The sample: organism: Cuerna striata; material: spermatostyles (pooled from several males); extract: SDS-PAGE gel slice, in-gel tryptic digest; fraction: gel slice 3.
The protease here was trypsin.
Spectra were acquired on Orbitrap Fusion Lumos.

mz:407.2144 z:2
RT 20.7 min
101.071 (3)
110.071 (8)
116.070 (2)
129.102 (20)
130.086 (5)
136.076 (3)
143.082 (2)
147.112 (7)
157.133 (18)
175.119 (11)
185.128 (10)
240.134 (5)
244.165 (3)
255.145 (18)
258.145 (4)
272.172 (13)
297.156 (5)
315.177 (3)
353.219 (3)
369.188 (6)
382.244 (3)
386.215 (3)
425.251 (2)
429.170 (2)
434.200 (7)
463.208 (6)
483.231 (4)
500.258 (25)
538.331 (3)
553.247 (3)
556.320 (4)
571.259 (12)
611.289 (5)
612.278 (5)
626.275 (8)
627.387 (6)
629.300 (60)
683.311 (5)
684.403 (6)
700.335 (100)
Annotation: 157.133 [a2], 175.119 [y1], 185.128 [b2], 255.145 [y2-NH3], 272.172 [y2], 369.188 [y3-NH3], 386.215 [y3], 429.170 [int. AENN], 483.231 [y4-NH3], 500.258 [y4], 611.289 [y5-H2O], 612.278 [y5-NH3], 629.300 [y5], 683.311 [y6-NH3], 700.335 [y6]
Plausible peptides:
1. IAENNPR - very strong, 99%
Mods: none | Formula: C33H56N12O12 | Theoretical neutral mass: 812.4141 Da | Intensity explained: 69% | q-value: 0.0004 | Residues the ladder does not order: none
Likely co-fragmented peptide: KGPAAIQK [z=2] - 147.112 [y1], 425.251 [b5], 538.331 [b6], 627.387 [y6], 684.403 [y7]